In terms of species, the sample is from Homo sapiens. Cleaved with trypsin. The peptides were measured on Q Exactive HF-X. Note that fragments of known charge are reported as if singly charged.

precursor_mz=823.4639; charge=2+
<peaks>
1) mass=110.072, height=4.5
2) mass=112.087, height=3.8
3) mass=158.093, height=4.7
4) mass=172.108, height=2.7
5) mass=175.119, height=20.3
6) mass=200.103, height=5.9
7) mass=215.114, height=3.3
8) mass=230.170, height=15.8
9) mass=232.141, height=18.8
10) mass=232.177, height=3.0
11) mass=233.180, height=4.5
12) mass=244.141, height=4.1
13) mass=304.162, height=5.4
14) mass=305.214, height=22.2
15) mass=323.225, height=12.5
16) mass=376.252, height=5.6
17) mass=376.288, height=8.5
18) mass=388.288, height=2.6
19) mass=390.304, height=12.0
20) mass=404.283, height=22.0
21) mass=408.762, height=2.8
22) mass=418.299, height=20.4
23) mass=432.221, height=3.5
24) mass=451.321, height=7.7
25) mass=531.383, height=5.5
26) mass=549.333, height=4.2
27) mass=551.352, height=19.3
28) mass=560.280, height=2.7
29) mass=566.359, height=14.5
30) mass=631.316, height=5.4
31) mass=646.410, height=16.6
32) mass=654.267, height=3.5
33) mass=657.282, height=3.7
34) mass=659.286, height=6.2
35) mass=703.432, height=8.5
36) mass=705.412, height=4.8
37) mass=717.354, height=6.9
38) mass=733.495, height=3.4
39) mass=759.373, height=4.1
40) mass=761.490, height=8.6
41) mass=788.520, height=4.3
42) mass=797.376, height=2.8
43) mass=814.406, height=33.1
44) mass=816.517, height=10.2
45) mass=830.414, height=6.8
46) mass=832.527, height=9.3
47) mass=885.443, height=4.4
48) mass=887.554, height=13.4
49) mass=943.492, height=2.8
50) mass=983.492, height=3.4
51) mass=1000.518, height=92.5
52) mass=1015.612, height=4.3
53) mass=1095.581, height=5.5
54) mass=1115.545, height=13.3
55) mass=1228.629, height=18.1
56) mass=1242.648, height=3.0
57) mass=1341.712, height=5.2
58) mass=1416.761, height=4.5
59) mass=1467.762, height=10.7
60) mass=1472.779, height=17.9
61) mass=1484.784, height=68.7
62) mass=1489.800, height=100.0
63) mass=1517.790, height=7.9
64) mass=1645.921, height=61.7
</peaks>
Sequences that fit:
1) (+304.21)-LLDGLAQAQAEGR	confident
PTMs: a TMTpro tag on the N-terminus
Formula: C64[13C]7H121N19[15N]2O23
Mass error: +0.8 ppm
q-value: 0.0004
From protein: 1-phosphatidylinositol 4,5-bisphosphate phosphodiesterase beta-3 (PLCB3, Q01970)
Residues: 992-1004
Protein's organism: Homo sapiens
Neutral mass: 1644.913 Da
Residues the ladder does not order: A10-E11
Peak identities:
- Imm-R-NH3, 112.087
- y1-NH3, 158.093
- y1, 175.119
- y2-NH3, 215.114
- y2, 232.141
- cleaved tag, 305.214
- a1, 390.304
- b1, 418.299
- y4, 432.221
- b2, 531.383
- y5, 560.280
- y6, 631.316
- b3, 646.410
- b4, 703.432
- y7, 759.373
- a5, 788.520
- b5, 816.517
- y8, 830.414
- b6, 887.554
- y9, 943.492
- y10-NH3, 983.492
- y10, 1000.518
- b7, 1015.612
- y11, 1115.545
- y12, 1228.629
- parent, 1645.921